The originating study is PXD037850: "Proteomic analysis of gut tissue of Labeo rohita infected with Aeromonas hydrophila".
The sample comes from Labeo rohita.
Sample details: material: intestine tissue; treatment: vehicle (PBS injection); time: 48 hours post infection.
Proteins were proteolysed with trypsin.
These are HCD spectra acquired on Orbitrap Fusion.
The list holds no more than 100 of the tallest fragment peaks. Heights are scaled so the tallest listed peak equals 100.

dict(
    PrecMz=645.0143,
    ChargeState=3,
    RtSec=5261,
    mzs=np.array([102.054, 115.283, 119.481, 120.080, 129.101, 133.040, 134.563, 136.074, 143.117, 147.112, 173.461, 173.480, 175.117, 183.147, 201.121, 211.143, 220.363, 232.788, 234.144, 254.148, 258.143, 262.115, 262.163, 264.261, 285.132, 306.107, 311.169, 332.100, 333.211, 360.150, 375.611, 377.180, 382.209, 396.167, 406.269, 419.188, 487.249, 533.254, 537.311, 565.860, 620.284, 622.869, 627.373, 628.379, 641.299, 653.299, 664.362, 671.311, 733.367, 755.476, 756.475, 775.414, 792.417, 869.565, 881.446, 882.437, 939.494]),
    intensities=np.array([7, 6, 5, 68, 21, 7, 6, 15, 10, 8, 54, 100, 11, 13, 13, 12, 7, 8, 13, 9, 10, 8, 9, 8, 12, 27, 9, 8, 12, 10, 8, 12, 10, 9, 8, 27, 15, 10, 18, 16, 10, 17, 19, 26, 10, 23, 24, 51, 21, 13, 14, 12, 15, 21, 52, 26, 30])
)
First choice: HFEVSAPLIFQTVMVSK
Confidence in the match: 99%
PTMs: none
Calculated monoisotopic mass: 1932.0179 Da
Error: +1.6 ppm
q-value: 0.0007
Peak annotations: 102.054 (imm E) | 120.080 (imm F) | 129.101 (y(1)-H2O) | 147.112 (y(1)) | 234.144 (y(2)) | 258.143 (int VSA) | 285.132 (b(2)) | 333.211 (y(3)) | 377.180 (int FQT) | 396.167 (b(3)-H2O) | 653.299 (b(6)-H2O) | 664.362 (y(6)) | 671.311 (b(6)) | 792.417 (y(7)) | 881.446 (b(8)) | 939.494 (y(8))